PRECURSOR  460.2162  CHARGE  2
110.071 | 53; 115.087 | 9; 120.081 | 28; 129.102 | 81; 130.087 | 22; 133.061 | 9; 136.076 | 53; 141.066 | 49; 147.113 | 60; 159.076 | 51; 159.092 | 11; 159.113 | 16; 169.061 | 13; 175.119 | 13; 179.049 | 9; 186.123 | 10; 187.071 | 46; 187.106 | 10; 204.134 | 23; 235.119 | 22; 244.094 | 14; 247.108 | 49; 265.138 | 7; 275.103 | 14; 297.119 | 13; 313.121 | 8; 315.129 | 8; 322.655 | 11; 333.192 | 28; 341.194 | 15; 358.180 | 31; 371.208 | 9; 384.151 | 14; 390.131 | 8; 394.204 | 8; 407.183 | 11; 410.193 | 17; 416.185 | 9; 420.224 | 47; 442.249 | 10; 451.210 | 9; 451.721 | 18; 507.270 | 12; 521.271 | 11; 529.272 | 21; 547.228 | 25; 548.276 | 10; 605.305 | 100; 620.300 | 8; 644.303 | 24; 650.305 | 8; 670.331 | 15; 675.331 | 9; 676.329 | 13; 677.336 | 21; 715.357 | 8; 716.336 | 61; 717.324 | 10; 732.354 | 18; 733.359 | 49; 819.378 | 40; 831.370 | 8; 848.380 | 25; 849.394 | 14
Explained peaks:
- y1, 147.113
- y2, 333.192
- y3, 420.224
- y4, 548.276
- y5, 605.305
- y6, 733.359
- y7, 848.380
- b2, 187.071
- b3, 315.129
- y1-H2O, 129.102
- y1-NH3, 130.087
- y6-H2O, 715.357
- y6-NH3, 716.336
- y6-H2O++, 358.180
- y7-NH3, 831.370
- y7-NH3++, 416.185
- b2-H2O, 169.061
- b3-H2O, 297.119
- a2, 159.076
- precursor-H2O++, 451.210
- internal-DQ, 244.094
- imm. W, 159.092
Proposed sequence: ADQGQSWK, confident
Modified residues: none; Elemental formula: C39H58N12O14; Monoisotopic mass: 918.4195 Da; Bonds covered: 7 of 7; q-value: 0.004; Order not shown by the fragments: none

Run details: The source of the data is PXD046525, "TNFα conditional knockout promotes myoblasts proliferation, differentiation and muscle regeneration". Organism: Mus musculus. Sample conditions: material: primary myoblasts; genotype: floxed control (Tnf flox); time: 2 days differentiation; extract: cytoplasmic protein fraction. Digestion enzyme: trypsin. Precursors were fragmented using HCD; instrument: Orbitrap Exploris 480.